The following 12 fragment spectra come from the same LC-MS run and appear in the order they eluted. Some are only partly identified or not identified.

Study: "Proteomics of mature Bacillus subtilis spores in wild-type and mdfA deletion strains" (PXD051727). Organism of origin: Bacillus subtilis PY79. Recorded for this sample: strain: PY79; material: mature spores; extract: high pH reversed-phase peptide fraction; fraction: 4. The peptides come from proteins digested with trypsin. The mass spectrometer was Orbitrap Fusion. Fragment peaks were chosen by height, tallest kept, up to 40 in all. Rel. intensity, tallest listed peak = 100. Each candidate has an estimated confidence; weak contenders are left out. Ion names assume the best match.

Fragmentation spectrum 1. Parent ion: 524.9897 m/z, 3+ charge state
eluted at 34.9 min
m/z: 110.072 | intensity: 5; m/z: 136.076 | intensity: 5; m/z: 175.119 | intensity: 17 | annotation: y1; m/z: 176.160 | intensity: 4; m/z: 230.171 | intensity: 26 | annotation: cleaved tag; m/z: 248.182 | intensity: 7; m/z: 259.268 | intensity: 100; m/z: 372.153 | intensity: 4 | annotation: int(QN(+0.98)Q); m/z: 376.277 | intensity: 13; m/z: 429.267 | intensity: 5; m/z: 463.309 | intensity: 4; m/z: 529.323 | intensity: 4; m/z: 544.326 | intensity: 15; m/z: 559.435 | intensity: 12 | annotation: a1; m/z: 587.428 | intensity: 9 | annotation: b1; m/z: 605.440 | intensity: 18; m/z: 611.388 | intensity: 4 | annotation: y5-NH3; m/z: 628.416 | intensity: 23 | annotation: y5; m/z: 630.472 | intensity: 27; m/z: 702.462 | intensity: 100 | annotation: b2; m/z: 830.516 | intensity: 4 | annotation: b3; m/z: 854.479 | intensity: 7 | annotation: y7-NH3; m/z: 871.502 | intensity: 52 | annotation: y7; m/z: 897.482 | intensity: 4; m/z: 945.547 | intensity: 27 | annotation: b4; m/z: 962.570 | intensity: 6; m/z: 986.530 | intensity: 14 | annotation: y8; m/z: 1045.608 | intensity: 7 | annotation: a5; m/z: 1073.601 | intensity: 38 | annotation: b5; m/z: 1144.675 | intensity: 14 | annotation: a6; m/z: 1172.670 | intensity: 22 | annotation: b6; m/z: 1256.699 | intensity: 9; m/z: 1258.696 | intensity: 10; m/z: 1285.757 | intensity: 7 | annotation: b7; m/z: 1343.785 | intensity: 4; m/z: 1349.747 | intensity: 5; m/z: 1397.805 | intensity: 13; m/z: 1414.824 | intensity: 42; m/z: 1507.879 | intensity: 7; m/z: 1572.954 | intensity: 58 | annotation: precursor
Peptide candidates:
#1 (+229.16)-K(+229.16)DQN(+0.98)QVILR (very high, 99%)
Precursor mass error: +4.6 ppm; Protein match: Sporulation protein YdcC (ydcC, P96619); Residues: 84-92

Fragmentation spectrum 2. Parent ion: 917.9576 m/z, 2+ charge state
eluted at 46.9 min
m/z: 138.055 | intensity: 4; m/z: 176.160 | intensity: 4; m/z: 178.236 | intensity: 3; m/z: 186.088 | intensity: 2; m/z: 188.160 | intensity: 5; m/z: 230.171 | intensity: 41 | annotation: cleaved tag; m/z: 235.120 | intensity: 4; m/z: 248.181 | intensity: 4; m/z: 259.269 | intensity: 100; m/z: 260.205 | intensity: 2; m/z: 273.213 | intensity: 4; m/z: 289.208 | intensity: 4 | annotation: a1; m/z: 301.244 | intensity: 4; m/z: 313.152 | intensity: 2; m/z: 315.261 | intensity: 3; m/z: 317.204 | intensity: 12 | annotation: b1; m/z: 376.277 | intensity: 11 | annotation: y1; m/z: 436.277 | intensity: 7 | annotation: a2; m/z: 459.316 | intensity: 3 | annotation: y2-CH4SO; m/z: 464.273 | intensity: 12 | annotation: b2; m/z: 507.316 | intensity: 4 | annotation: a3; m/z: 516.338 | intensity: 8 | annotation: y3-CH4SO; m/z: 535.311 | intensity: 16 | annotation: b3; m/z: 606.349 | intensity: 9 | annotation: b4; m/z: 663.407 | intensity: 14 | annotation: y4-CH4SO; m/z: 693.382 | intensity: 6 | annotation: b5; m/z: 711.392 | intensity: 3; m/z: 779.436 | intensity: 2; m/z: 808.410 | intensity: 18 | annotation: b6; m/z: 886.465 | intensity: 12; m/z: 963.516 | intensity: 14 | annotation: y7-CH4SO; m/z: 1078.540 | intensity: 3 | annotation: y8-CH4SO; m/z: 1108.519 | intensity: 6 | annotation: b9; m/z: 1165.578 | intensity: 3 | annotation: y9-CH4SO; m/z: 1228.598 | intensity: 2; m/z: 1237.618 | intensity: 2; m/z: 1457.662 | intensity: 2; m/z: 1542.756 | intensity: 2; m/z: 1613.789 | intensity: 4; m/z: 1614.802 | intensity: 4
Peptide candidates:
#1 (+229.16)-SFAASN(+0.98)GQDFGM(+15.99)K(+229.16) (high, 90%)
Precursor mass error: +1.8 ppm; Protein match: DNA topoisomerase 4 subunit A (parC, Q45066); Residues: 522-534

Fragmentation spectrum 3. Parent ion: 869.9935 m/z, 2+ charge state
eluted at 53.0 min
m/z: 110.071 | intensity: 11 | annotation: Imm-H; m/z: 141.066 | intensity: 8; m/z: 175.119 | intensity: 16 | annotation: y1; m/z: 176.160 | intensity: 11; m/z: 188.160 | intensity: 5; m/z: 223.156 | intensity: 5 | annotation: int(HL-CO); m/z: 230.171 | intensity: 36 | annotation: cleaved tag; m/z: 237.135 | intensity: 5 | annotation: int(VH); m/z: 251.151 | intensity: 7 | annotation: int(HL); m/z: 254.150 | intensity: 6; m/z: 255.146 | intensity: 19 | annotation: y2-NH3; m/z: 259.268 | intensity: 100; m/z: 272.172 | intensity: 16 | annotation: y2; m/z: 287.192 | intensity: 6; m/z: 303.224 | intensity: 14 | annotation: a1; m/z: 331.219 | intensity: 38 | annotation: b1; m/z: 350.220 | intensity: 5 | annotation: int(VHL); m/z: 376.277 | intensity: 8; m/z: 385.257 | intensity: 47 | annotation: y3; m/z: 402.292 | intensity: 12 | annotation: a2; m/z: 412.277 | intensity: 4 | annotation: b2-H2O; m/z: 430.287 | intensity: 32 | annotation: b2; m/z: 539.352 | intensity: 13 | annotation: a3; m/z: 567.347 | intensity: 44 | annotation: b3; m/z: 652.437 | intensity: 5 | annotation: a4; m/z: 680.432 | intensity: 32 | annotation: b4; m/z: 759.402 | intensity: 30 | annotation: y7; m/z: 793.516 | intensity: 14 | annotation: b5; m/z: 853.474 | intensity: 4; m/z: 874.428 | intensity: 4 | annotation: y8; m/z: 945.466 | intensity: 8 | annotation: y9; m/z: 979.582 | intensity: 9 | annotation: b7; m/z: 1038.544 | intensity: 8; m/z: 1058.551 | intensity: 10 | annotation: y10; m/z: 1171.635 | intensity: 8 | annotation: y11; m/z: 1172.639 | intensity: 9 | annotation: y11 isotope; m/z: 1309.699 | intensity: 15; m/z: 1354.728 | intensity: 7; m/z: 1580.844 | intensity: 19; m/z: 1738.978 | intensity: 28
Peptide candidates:
#1 (+229.16)-TVHLIADSATDLPR isolated at M+1 (very high, 99%)
Protein match: DegV domain-containing protein YitS (yitS, P70945); Residues: 2-15

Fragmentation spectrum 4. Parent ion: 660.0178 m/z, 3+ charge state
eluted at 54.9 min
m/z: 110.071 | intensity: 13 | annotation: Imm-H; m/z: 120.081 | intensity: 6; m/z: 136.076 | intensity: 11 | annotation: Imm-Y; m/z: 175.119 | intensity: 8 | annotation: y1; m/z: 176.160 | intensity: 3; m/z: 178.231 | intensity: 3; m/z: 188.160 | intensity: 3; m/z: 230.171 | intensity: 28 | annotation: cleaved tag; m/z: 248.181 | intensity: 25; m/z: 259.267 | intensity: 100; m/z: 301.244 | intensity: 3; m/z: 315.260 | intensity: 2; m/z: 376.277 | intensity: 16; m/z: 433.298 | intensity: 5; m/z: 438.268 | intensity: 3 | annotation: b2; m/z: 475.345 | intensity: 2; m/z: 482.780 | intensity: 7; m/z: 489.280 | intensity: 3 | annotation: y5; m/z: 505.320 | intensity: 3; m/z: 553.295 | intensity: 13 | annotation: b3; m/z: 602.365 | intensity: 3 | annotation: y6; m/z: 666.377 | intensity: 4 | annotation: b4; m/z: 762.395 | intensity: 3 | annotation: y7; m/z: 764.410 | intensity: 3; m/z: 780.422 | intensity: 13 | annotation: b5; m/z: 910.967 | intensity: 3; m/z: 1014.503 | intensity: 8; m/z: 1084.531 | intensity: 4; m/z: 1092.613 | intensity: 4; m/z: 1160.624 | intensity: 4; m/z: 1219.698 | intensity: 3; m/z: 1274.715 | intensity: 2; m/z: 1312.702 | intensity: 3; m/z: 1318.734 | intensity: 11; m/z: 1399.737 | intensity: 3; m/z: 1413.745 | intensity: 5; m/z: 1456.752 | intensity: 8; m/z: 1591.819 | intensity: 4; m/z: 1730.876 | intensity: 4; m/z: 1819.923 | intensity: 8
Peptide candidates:
#1 (+229.16)-AHDLNIGTYC(+57.02)IVASGR isolated at M+2 (very high, 99%)
Protein match: Biotin synthase (bioB, P53557); Residues: 100-115

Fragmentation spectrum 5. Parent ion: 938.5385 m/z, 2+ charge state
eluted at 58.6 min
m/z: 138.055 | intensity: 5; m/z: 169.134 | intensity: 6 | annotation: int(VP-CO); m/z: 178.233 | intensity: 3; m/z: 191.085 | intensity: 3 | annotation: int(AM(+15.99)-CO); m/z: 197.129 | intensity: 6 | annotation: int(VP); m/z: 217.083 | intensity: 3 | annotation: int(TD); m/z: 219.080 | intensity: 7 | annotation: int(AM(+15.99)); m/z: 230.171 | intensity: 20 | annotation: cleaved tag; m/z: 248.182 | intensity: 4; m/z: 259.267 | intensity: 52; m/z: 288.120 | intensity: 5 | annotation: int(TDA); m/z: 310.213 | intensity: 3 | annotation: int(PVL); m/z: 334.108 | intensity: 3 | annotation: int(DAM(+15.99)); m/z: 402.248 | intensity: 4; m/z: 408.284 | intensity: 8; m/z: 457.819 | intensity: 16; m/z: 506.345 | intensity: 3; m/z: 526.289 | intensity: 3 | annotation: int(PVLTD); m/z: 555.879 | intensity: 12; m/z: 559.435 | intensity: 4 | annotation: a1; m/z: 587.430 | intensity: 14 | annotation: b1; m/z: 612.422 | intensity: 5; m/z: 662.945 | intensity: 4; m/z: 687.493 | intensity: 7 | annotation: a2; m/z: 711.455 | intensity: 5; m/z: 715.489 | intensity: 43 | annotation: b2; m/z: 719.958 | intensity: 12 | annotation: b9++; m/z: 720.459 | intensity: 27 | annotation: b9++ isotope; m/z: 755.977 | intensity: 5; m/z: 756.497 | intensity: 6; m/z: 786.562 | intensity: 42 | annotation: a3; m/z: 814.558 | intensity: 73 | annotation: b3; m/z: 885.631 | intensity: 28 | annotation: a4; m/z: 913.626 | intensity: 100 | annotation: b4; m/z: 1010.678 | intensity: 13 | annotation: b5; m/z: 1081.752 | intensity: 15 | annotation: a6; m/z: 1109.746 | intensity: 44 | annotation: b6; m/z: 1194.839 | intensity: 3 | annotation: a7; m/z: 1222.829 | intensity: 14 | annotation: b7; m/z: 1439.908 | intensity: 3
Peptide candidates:
#1 (+229.16)-K(+229.16)QVVPVLTDAM(+15.99)AE isolated at M+1 (very high, 99%)
Protein match: Manganese-dependent inorganic pyrophosphatase (ppaC, P37487); Residues: 297-309

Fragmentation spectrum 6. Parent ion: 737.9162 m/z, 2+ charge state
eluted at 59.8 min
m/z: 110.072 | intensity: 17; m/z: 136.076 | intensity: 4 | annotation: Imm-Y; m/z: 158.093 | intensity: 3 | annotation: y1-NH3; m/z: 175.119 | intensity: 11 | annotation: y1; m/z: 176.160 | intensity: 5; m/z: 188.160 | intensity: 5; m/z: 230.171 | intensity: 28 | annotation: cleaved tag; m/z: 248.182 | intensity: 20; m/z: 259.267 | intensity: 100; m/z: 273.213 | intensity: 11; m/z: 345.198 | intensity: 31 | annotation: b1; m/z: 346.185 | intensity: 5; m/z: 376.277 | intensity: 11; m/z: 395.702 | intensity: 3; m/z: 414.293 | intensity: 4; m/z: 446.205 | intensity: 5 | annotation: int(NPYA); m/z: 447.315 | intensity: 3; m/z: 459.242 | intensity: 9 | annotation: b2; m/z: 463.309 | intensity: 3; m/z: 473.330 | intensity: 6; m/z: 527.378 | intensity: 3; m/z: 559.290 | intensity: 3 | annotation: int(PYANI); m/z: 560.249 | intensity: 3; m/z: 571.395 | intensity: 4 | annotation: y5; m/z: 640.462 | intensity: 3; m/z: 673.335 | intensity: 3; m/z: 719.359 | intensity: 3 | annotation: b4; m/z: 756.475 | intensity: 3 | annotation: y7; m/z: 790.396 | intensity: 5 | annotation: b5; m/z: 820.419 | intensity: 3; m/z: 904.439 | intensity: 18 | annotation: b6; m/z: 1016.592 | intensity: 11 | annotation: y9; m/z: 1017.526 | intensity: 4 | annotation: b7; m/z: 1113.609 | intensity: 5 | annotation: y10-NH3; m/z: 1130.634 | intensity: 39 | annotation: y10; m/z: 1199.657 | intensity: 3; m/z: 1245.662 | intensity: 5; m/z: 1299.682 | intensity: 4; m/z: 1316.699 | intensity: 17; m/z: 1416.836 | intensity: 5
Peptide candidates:
#1 (+229.16)-N(+0.98)NPYANIIAVR (very high, 99%)
Precursor mass error: +2.4 ppm; Protein match: Methionine-binding lipoprotein MetQ (metQ, O32167); Residues: 226-236

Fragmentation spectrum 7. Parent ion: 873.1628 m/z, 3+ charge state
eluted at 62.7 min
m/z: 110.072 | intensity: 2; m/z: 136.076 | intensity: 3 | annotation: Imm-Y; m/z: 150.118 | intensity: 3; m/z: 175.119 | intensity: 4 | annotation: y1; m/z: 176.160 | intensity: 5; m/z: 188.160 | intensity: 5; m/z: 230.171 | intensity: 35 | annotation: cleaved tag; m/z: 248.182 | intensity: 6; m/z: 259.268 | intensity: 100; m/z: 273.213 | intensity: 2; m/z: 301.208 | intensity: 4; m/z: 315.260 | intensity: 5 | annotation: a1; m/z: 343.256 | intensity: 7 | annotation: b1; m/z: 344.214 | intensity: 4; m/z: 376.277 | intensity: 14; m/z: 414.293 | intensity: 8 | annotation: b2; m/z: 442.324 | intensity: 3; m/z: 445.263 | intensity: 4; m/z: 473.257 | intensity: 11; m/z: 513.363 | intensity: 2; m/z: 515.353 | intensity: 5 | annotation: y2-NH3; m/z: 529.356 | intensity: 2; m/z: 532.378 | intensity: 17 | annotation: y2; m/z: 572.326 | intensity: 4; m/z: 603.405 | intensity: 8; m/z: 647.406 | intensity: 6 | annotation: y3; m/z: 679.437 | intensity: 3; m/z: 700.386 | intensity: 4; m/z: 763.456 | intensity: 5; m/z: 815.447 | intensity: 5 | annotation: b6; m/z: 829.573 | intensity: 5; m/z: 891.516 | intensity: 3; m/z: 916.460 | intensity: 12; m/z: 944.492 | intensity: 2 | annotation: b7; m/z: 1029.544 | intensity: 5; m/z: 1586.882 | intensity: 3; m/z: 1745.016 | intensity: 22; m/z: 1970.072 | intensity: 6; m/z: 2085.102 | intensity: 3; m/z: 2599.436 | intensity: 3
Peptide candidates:
#1 (+229.16)-LAGTQDEYGRPVLLLN(+0.98)N(+0.98)K(+229.16)R (moderate, 75%)
#2 (+229.16)-LAGTQDEYGRPVLLLNN(+0.98)K(+229.16)R isolated at M+1 (very low, 10%)
The extra dalton could be deamidation or an isotope peak.
Protein match: Laccase (cotA, P07788); Residues: 374-392

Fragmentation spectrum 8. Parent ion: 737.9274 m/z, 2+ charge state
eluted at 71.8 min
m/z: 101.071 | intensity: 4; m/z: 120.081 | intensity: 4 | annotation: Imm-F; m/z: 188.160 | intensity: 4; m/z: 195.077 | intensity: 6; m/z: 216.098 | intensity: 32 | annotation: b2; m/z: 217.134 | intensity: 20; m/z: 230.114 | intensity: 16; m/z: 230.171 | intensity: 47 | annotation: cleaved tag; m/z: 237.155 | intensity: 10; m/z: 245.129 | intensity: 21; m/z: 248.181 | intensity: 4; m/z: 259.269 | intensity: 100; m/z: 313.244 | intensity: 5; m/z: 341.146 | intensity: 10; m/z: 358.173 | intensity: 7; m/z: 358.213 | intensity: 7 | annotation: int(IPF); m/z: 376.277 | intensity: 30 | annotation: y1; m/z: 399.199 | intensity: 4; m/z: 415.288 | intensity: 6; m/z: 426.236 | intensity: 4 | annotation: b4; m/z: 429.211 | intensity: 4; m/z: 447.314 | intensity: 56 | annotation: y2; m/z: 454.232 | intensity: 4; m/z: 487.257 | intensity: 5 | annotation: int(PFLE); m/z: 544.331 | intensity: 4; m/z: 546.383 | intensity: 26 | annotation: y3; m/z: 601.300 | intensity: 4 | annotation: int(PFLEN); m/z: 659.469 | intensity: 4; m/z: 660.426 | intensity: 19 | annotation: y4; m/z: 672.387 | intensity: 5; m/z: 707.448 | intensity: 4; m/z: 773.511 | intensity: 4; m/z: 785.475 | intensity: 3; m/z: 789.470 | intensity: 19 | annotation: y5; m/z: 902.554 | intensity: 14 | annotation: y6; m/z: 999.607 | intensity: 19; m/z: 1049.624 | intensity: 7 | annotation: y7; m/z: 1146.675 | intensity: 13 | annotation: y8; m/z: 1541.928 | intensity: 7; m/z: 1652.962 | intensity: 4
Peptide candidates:
#1 TNIPFLENVAK(+229.16) (very high, 99%)
Precursor mass error: +0.6 ppm; Protein match: Pyruvate carboxylase (pyc, Q9KWU4); Residues: 428-438

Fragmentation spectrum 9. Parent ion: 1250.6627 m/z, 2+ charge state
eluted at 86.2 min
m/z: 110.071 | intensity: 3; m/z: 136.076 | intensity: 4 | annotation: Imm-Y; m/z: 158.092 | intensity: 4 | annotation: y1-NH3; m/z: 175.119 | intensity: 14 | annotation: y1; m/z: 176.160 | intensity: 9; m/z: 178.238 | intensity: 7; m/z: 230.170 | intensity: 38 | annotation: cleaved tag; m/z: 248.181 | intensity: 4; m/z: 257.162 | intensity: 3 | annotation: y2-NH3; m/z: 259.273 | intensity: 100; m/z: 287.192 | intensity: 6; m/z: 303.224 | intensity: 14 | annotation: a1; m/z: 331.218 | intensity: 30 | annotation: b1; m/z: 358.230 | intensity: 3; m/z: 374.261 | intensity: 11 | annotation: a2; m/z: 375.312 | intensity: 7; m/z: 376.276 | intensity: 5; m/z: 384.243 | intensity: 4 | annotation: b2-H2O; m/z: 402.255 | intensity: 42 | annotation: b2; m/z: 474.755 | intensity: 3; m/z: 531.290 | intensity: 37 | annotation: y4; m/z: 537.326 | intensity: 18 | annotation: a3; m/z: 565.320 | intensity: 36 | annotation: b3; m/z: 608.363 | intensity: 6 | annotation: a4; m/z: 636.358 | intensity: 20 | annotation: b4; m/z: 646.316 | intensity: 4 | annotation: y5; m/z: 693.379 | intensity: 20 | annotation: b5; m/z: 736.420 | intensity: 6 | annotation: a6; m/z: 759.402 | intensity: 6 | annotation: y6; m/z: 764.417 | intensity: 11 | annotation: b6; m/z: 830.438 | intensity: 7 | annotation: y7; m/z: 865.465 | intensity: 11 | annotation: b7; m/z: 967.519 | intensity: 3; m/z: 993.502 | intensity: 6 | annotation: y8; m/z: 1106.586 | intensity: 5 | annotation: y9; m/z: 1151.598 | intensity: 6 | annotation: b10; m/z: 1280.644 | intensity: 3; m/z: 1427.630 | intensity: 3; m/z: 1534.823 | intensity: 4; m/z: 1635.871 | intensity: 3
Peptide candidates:
#1 (+229.16)-TAYAGATTGQQLLYALDEQVR isolated at M+2 (high, 95%)
Protein match: Succinate dehydrogenase flavoprotein subunit (sdhA, P08065); Residues: 124-144

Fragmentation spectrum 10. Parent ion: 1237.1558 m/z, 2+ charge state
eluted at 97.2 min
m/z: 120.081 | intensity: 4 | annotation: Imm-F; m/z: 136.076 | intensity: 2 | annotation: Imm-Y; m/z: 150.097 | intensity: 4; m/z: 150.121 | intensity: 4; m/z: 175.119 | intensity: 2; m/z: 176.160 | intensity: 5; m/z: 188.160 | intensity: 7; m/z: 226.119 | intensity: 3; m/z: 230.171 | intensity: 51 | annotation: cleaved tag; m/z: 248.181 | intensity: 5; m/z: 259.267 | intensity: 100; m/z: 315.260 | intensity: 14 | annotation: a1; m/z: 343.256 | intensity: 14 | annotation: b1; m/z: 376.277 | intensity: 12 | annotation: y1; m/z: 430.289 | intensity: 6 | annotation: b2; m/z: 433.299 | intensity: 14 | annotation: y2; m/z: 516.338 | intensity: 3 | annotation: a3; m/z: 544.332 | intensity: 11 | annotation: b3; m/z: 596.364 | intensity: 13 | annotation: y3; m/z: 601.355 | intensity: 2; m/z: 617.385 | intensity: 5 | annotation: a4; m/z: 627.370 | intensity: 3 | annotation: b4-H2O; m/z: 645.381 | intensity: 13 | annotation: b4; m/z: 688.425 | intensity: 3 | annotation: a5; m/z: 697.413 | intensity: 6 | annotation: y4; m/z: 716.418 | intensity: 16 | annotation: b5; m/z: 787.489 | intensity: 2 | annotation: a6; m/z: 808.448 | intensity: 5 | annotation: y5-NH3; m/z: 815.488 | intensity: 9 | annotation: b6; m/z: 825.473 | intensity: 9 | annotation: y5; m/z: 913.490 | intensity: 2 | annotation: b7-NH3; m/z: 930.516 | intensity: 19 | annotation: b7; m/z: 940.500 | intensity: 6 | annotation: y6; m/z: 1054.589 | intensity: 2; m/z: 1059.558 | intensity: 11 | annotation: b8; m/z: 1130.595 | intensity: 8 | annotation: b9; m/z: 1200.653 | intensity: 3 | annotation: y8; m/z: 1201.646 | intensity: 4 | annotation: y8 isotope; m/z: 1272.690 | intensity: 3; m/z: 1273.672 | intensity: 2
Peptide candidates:
#1 (+229.16)-ISNTAVDEAAAFIDQTYGK(+229.16) isolated at M+1 (very high, 99%)
Protein match: DNA topoisomerase 1 (topA, P39814); Residues: 306-324

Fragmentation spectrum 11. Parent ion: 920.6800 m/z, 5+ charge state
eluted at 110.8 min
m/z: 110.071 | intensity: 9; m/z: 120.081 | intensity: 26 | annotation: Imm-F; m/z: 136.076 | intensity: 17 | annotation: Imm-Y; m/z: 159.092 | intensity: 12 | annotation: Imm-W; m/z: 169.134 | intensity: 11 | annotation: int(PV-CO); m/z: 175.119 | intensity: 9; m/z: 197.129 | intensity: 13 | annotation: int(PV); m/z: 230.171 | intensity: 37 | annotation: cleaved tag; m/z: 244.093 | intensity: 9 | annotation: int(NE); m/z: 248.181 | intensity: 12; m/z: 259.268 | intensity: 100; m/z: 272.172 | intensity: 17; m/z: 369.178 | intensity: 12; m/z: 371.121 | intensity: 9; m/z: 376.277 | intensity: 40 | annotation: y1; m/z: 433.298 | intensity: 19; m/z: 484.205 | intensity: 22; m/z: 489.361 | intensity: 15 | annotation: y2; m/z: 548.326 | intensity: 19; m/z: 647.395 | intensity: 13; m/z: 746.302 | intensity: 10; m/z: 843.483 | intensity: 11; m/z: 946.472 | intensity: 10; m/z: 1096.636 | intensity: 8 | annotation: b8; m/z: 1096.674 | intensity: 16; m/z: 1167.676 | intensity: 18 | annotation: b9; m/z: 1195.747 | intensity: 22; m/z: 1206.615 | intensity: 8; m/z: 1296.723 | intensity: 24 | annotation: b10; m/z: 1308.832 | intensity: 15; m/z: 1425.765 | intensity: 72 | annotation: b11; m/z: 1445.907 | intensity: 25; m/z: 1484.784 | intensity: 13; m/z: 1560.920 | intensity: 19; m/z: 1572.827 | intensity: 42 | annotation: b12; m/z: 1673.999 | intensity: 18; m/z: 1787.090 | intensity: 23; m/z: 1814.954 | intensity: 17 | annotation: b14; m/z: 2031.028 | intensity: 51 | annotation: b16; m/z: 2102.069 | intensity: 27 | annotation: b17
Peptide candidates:
#1 (+229.16)-RSEQLPGVAEEFLETDAPVFWAQQGLVNEEAYQM(+15.99)LK(+229.16) isolated at M+2 (moderate, 70%)
#2 (+229.16)-RSEQLPGVAEEFLETDAPVFW(+15.99)AQQGLVNEEAYQMLK(+229.16) isolated at M+2 (very low, 10%)
These differ only in where the modification sits.

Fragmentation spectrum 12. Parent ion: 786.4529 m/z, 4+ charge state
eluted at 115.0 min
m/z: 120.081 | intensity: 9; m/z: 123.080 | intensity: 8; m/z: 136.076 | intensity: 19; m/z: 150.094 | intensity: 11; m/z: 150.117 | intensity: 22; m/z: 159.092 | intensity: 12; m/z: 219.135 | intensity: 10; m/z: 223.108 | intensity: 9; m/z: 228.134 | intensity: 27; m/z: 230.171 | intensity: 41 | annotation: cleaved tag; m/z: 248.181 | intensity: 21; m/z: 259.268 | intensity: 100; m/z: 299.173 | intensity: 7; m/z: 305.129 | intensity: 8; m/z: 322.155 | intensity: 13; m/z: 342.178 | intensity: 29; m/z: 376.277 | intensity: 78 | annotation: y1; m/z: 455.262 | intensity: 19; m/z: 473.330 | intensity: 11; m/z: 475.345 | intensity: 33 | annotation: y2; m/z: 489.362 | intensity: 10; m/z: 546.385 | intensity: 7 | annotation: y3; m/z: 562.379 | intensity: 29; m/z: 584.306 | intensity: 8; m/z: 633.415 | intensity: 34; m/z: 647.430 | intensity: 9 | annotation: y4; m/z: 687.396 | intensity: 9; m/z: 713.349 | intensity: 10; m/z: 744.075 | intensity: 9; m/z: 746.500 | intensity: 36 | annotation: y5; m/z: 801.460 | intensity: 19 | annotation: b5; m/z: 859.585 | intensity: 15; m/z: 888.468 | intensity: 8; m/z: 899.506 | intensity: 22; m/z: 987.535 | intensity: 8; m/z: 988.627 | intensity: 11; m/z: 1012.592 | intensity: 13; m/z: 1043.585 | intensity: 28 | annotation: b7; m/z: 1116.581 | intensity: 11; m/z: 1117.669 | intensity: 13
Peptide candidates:
#1 (+229.16)-IELSEIEVQLAQLSEVQDAAVTAVK(+229.16) isolated at M+1 (high, 85%)